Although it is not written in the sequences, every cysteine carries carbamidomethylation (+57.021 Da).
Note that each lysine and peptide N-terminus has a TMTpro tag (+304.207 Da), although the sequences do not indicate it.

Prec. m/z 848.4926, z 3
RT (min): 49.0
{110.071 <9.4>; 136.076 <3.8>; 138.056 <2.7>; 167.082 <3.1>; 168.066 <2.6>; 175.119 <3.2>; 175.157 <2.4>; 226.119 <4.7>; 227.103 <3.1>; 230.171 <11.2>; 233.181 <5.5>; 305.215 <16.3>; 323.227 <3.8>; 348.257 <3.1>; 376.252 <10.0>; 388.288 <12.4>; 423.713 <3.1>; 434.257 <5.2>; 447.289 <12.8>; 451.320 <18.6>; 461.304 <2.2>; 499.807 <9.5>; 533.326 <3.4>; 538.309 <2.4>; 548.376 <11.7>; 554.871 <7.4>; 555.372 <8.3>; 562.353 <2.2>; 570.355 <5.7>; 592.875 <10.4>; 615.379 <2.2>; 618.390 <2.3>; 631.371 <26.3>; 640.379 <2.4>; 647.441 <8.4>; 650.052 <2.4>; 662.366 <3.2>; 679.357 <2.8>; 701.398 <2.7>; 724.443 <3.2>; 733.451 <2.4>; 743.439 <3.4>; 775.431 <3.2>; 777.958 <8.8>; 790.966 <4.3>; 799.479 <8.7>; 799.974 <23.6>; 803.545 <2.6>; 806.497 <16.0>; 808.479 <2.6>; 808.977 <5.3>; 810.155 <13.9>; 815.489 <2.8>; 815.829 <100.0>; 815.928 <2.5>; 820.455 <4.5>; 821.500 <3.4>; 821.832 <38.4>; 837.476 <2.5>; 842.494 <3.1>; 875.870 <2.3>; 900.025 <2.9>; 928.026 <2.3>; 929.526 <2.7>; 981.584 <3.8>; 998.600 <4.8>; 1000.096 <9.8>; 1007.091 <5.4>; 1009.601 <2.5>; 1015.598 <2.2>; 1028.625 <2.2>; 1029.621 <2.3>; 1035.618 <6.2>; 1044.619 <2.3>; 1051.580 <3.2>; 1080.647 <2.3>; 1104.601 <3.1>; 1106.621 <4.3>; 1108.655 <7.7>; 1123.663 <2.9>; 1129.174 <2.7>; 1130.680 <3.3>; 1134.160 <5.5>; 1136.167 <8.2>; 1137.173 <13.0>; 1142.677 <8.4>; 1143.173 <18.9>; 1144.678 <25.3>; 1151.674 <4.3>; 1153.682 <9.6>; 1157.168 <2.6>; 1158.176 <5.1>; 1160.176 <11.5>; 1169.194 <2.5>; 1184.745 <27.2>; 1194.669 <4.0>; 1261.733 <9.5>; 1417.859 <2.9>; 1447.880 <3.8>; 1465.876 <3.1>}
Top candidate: AAPAQVRPPS(+79.97)PGNIRPVK
P(correct): 90%
Modified residues: phosphorylation on S10
Formula: C98[13C]14H190N29[15N]4O31P
Theoretical neutral mass: 2542.4394 Da
Intensity explained: 39%
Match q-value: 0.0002
Protein's organism: Homo sapiens
Measured neutral mass: 2542.456 Da
Residues whose order the peaks leave open: P3-A4, V6-R7, P8-S10, P11-I14, P16-V17
Explained peaks:
815.83  parent-H3PO4 3+
1184.75  y8
631.37  b10-H3PO4 2+
451.32  y1
305.22  whole tag
447.29  b2
592.88  y8 2+
376.25  b1
1000.10  y16-H3PO4 2+
499.81  b7 2+
1261.73  b10-H3PO4
647.44  y3
1035.62  y17-H3PO4 2+
998.60  b7
1447.88  y11-H3PO4
981.58  b7-NH3
743.44  b5
724.44  y11-H3PO4 2+
348.26  a1
900.03  b15-H3PO4 2+
803.55  y4
538.31  int(PGNIR)
615.38  b4

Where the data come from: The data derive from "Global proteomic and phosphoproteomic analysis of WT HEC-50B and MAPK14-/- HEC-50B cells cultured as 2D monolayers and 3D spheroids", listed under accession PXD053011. Species sampled: Homo sapiens. Experimental condition: strain: HEC-50B; material: cells; time: 12 days culture; extract: phosphopeptides (Fe-NTA enrichment); mixed conditions: wild type and MAPK14 knockout, 2D monolayer and 3D spheroid; fraction: 4. The proteins were cleaved with trypsin. Fragmentation: HCD; instrument: Orbitrap Exploris 480.